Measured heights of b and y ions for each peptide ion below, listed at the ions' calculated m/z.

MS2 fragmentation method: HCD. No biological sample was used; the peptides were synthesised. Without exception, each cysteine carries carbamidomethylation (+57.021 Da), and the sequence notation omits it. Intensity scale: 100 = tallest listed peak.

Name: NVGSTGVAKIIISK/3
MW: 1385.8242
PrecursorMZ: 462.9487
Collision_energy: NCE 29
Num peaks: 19
147.113 12 y1
214.119 16 b2
234.145 24 y2
347.229 11 y3
351.250 1 y6++
386.768 4 y7++
436.302 2 y8++
460.313 7 y4
464.813 17 y9++
515.337 16 y10++
558.853 9 y11++
573.397 9 y5
587.364 100 y12++
636.898 4 y13++
701.492 6 y6
772.529 21 y7
871.598 3 y8
928.619 8 y9
1029.667 3 y10

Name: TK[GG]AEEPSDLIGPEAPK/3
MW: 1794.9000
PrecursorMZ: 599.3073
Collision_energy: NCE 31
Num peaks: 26
147.113 3 y1
244.166 28 y2
271.153 4 y5++
299.663 1 y6++
315.203 8 y3
337.161 1 b5++
344.193 10 b2
356.205 4 y7++
385.688 2 b6++
415.230 3 b3
429.204 2 b7++
444.245 2 y4
486.717 11 b8++
541.298 22 y5
543.259 7 b9++
544.273 6 b4
562.303 2 y11++
598.320 100 y6
673.315 39 b5
711.404 49 y7
824.488 8 y8
857.400 2 b7
939.515 9 y9
972.427 42 b8
1026.547 3 y10
1085.511 23 b9

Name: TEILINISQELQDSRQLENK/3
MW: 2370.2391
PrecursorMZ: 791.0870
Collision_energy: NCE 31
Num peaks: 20
147.113 13 y1
231.098 100 b2
261.156 18 y2
344.182 49 b3
390.198 7 y3
457.266 21 b4
744.376 5 y12++
787.892 30 y13++
844.434 16 y14++
874.474 12 y7
901.456 57 y15++
957.998 47 y16++
989.501 9 y8
1014.540 35 y17++
1056.053 3 b18++
1071.082 19 y18++
1117.560 8 y9
1230.644 5 y10
1359.686 5 y11
1574.777 10 y13